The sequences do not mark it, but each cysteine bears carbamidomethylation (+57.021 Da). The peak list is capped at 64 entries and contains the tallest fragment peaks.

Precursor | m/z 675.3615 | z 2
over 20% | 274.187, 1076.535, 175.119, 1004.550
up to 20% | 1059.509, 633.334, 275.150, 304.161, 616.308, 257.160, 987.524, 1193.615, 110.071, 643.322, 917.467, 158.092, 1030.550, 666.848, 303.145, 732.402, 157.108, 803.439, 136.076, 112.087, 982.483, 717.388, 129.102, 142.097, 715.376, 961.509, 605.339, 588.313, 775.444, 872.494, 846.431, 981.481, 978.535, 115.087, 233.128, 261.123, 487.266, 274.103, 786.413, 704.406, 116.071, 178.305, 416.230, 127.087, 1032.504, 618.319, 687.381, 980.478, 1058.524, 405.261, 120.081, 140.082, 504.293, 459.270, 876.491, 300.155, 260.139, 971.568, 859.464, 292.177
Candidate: RYLAEVATGDVR
Match confidence: very high
Other candidates: n/a
Intensity explained: 73%
Bond coverage: 10 of 11
Stretches of unproven order: T8-G9
What each peak is:
y1 175.12
y2 274.19
y6 618.32
y7 717.39
y8 846.43
y9 917.47
y10 1030.55
y11 1193.62
b4 504.29
b5 633.33
b6 732.40
b7 803.44
b9 961.51
b10 1076.54
y1-H2O 157.11
y1-NH3 158.09
y2-NH3 257.16
b2-NH3 303.15
b3-NH3 416.23
b4-NH3 487.27
b5-NH3 616.31
b6-NH3 715.38
b7-NH3 786.41
b10-H2O 1058.52
b10-NH3 1059.51
a2 292.18
a3 405.26
a5 605.34
a6 704.41
a7 775.44
prec-NH3++ 666.85
internal TGD 274.10
internal AEV 300.16
Imm-R-NH3 112.09
Imm-Y 136.08

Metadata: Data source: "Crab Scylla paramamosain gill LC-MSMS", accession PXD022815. The sample originates from Scylla paramamosain. The protease used was trypsin. Acquisition: HCD on Orbitrap Fusion Lumos.